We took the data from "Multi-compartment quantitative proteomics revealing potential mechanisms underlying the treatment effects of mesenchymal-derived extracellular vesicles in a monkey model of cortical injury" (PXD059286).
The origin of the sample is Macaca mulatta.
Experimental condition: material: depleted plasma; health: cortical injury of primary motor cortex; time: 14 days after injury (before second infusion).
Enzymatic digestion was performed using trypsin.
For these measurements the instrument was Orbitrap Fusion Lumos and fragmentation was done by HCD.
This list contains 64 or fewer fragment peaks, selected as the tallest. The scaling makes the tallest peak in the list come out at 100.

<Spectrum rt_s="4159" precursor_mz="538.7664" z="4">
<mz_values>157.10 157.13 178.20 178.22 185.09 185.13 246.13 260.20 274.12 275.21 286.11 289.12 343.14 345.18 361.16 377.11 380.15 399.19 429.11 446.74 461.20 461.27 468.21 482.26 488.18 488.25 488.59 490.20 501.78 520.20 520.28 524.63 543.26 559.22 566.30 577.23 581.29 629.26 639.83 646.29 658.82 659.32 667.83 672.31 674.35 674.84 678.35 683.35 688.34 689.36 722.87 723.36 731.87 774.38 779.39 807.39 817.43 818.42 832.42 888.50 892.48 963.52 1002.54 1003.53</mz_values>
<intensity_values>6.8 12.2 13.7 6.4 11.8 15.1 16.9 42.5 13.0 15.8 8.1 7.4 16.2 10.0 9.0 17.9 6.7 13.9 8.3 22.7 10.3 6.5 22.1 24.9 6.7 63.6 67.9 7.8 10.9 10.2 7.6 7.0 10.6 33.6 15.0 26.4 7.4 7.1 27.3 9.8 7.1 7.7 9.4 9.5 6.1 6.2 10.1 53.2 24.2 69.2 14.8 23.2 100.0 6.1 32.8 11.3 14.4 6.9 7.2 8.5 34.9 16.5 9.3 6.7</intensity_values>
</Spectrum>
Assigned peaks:
  275.21 y2 +KK
  461.27 y4 +GE
  689.36 y6 +PM
  345.18 y6²⁺
  888.50 y8 +AK
  1002.54 y9 +N
  501.78 y9²⁺
  566.30 y10²⁺ +E
  639.83 y11²⁺ +F
  683.35 y12²⁺ +S
  731.87 y13²⁺ +P
  488.25 y13³⁺
  377.11 b3 +TDC(+57.02)
  490.20 b4 +L
  577.23 b5 +S
  674.35 y12-H2O²⁺
  674.84 y12-NH3²⁺
  722.87 y13-H2O²⁺
  723.36 y13-NH3²⁺
  779.39 y14-H2O²⁺
  559.22 b5-H2O
  672.31 b6-H2O
  157.10 internal PS-CO
  185.09 internal PS
  246.13 internal C(+57.02)L-CO
  274.12 internal C(+57.02)L
  343.14 internal C(+57.02)LS-H2O
  361.16 internal C(+57.02)LS
  461.20 internal PSFE
  543.26 internal PMGEK
  646.29 internal PSFENA
  488.59 y13³⁺+i
Candidate sequences:
  TDC(+57.02)LSLPSFENAKPMGEKK - confident
Modified residues: carbamidomethylation on C3 | Formula: C92H150N24O31S2 | Theoretical neutral mass: 2151.0340 Da | Error: +1.1 ppm | Share of listed intensity explained: 64% | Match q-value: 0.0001 | Observed mass: 2151.036 Da